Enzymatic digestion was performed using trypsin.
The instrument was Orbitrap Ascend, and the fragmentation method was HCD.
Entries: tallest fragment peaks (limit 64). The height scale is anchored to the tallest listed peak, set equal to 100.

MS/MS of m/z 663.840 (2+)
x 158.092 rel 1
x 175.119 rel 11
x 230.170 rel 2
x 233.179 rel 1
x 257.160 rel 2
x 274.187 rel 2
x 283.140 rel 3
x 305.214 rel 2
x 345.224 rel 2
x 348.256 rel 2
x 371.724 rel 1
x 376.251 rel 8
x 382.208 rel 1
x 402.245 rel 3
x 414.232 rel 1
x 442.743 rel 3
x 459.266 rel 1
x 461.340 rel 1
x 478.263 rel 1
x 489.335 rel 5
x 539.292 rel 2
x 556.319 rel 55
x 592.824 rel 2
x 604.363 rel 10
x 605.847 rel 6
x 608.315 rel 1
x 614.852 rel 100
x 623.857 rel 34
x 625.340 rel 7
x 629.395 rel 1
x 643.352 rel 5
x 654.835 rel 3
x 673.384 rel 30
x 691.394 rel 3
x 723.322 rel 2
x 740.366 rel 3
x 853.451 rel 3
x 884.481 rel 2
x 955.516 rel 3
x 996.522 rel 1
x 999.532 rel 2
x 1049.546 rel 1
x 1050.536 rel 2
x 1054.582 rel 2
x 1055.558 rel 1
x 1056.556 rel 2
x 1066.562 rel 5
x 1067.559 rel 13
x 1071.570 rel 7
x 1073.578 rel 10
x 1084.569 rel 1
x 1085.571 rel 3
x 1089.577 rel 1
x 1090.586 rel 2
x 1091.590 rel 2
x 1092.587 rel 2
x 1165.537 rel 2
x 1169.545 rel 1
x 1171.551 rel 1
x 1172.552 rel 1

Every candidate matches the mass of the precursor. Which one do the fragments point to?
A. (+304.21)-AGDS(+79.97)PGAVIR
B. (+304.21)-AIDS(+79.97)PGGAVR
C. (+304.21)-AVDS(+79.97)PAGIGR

(+304.21)-AIDS(+79.97)PGGAVR, choice B. How many b and y ions does each candidate match? 2 for A, 10 for B and 4 for C.

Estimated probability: 0.99
Fragment matches: y1-NH3 158.092; y1 175.119; y2-NH3 257.160; y2 274.187; internal-PGGA 283.140; whole tag 305.214; y3 345.224; a1 348.256; b1 376.251; internal-PGGAV 382.208; y4 402.245; y5 459.266; a2 461.340; b2 489.335; y6-NH3 539.292; y6 556.319; b3 604.363; prec-H3PO4^2 614.852; y7-H3PO4 625.340; prec-H2O^2 654.835; b4-H3PO4 673.384; y7 723.322; y8-H3PO4 740.366; y9-H3PO4 853.451; b7-H3PO4 884.481; b8-H3PO4 955.516; b9-H3PO4 1054.582